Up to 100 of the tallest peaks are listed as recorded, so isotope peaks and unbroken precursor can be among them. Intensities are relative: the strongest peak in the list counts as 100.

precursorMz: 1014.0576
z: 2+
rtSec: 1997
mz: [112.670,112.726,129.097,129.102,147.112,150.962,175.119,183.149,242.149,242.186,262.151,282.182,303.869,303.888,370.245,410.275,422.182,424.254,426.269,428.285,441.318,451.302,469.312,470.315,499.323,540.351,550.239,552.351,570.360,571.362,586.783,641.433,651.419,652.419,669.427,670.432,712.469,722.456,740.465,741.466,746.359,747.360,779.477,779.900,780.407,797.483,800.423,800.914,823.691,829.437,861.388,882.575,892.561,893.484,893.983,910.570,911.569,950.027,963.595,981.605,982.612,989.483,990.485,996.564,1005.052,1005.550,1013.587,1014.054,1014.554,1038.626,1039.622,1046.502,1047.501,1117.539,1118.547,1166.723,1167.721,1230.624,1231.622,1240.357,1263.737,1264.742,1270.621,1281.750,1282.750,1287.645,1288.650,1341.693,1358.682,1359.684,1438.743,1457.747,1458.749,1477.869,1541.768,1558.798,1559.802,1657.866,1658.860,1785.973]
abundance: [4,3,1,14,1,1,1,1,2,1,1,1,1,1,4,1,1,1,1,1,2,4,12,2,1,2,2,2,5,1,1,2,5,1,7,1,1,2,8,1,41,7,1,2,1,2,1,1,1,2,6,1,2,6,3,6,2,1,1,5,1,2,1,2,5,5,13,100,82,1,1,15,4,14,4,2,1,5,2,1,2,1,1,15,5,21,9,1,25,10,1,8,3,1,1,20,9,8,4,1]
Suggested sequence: AGIKVTVAGLAGKDPVQC(+57.02)SR
P(correct): 99%
Other possibilities: none found
Modifications: carbamidomethylation on C18 | Theoretical neutral mass: 2026.0993 Da | Precursor mass error: +0.6 ppm | Matched intensity: 92% | Bonds covered: 17 of 19 | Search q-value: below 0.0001
Ions assigned: y1 = 175.119 | y2 = 262.151 | y3 = 422.182 | y4 = 550.239 | y6 = 746.359 | y7 = 861.388 | y8 = 989.483 | y9 = 1046.502 | y10 = 1117.539 | y11 = 1230.624 | y12 = 1287.645 | y13 = 1358.682 | y14 = 1457.747 | y15 = 1558.798 | y15^2 = 779.900 | y16 = 1657.866 | y16^2 = 829.437 | y17 = 1785.973 | y17^2 = 893.484 | y18^2 = 950.027 | b3 = 242.149 | b4 = 370.245 | b5 = 469.312 | b6 = 570.360 | b7 = 669.427 | b8 = 740.465 | b9 = 797.483 | b10 = 910.570 | b11 = 981.605 | b12 = 1038.626 | b13 = 1166.723 | b14 = 1281.750 | b16 = 1477.869 | y12-NH3 = 1270.621 | y15-NH3 = 1541.768 | b5-H2O = 451.302 | b6-H2O = 552.351 | b7-H2O = 651.419 | b8-H2O = 722.456 | b9-H2O = 779.477 | b10-H2O = 892.561 | b11-H2O = 963.595 | b14-H2O = 1263.737 | a5 = 441.318 | a7 = 641.433 | a8 = 712.469 | a10 = 882.575 | precursor-H2O^2 = 1005.052 | precursor^2 = 1014.054 | IK internal = 242.186 | KVTV internal = 428.285 | b5 isotope = 470.315 | b6 isotope = 571.362 | b7-H2O isotope = 652.419 | b7 isotope = 670.432 | b8 isotope = 741.466 | y6 isotope = 747.360 | y15^2 isotope = 780.407 | y17^2 isotope = 893.983 | b10 isotope = 911.569 | b11 isotope = 982.612 | y8 isotope = 990.485 | precursor-H2O^2 isotope = 1005.550 | precursor^2 isotope = 1014.554 | b12 isotope = 1039.622 | y9 isotope = 1047.501 | y10 isotope = 1118.547 | b13 isotope = 1167.721 | y11 isotope = 1231.622 | b14-H2O isotope = 1264.742 | b14 isotope = 1282.750 | y12 isotope = 1288.650 | y13 isotope = 1359.684 | y14 isotope = 1458.749 | y15 isotope = 1559.802 | y16 isotope = 1658.860

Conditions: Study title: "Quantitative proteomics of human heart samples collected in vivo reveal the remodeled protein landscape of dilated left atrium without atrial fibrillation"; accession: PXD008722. The sample material stems from Homo sapiens. Conditions of this sample: material: right atrium biopsy; clinical group: mitral valve regurgitation; fraction: 6. Protein cleavage by trypsin. Setup: Q Exactive, HCD.